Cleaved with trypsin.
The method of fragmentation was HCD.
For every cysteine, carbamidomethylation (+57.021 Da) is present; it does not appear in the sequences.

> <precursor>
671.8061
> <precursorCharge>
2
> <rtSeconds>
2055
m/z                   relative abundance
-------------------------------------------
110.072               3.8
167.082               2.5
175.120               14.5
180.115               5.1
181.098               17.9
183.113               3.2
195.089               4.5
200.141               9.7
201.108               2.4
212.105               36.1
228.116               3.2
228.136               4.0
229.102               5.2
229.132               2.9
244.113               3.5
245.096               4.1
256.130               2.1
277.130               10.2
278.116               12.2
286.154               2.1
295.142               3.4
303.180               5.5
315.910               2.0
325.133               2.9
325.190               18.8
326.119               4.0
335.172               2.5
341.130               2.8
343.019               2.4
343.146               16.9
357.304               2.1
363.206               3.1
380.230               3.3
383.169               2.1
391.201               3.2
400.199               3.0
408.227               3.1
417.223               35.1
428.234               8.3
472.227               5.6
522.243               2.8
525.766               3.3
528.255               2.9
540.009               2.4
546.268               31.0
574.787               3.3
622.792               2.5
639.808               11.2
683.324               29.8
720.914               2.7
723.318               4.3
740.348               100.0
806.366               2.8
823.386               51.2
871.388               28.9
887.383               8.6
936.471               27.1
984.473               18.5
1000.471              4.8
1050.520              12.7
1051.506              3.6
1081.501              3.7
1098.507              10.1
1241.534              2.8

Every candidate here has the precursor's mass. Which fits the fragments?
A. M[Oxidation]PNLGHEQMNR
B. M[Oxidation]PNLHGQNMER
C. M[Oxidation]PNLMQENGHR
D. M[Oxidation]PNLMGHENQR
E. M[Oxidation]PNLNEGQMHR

D, sequence M[Oxidation]PNLMGHENQR.

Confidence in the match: 99%
Fragment matches:
mz,ion
175.120,y1
303.180,y2
417.223,y3
546.268,y4
683.324,y5
740.348,y6
871.388,y7
984.473,y8
1098.507,y9
245.096,b2
472.227,b4
286.154,y2-NH3
400.199,y3-NH3
528.255,y4-H2O
723.318,y6-NH3
1081.501,y9-NH3
181.098,b2-CH4SO
295.142,b3-CH4SO
341.130,b3-H2O
408.227,b4-CH4SO
639.808,parent-CH4SO++
195.089,GH internal
200.141,NL-CO internal
212.105,PN internal
228.136,NL internal
325.190,PNL internal
110.072,immonium H